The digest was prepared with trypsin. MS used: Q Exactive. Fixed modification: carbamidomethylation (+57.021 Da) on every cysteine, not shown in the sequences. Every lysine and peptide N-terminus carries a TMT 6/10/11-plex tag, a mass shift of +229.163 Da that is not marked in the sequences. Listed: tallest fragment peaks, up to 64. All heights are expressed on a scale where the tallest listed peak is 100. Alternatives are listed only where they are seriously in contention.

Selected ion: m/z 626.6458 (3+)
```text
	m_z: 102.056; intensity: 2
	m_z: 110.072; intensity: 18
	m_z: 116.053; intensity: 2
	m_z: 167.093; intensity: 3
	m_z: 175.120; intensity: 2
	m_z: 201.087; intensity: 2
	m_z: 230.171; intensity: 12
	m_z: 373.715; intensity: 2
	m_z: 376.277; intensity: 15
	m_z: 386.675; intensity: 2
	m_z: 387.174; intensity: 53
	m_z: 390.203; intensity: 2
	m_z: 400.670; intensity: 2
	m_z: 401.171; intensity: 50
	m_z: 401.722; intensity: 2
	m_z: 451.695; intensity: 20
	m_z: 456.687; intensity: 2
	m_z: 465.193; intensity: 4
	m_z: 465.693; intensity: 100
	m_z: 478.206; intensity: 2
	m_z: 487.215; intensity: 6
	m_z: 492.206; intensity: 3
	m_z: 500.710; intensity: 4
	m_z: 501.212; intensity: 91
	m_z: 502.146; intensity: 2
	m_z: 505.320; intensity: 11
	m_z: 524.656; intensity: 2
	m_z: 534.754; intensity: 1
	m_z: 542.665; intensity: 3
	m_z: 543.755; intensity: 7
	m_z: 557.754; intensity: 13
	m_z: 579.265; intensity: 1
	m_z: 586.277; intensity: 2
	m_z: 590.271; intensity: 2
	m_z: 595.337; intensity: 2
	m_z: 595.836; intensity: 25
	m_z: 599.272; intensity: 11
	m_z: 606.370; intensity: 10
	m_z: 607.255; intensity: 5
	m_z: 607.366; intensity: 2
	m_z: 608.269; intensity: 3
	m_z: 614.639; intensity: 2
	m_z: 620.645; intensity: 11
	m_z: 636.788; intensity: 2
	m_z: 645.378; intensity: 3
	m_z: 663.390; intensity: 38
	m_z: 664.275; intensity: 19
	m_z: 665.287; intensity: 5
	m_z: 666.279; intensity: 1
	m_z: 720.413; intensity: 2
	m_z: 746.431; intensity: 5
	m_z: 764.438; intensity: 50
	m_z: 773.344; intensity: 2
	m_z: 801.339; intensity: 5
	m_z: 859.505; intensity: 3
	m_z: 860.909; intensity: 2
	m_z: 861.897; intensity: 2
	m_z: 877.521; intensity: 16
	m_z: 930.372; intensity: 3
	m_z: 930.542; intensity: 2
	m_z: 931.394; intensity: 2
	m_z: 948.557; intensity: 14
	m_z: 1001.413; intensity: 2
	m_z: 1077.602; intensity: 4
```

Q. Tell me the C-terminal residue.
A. Lysine (K).

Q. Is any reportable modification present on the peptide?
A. No.

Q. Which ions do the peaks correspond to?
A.
465.693  b6++
501.212  b7++
401.171  b5++
764.438  y5+
663.390  y4+
664.275  b4+
110.072  Imm-H
877.521  y6+
376.277  y1+
948.557  y7+
557.754  b8++
230.171  cleaved tag
620.645  precursor-H2O+++
505.320  y2+
599.272  b9-H2O++
606.370  y3+
801.339  b5+
607.255  b3+
746.431  y5-H2O+
1077.602  y8+
859.505  y6-H2O+
930.372  b6+
492.206  b7-H2O++
645.378  y4-H2O+
636.788  b10++
1001.413  b7+
773.344  a5+
456.687  b6-H2O++
102.056  Imm-E
930.542  y7-H2O+
373.715  y5-H2O++
201.087  int(EA)
390.203  b1+
579.265  a3+

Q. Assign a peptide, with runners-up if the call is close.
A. CGCGHEALTGTEK
Estimated probability: 99%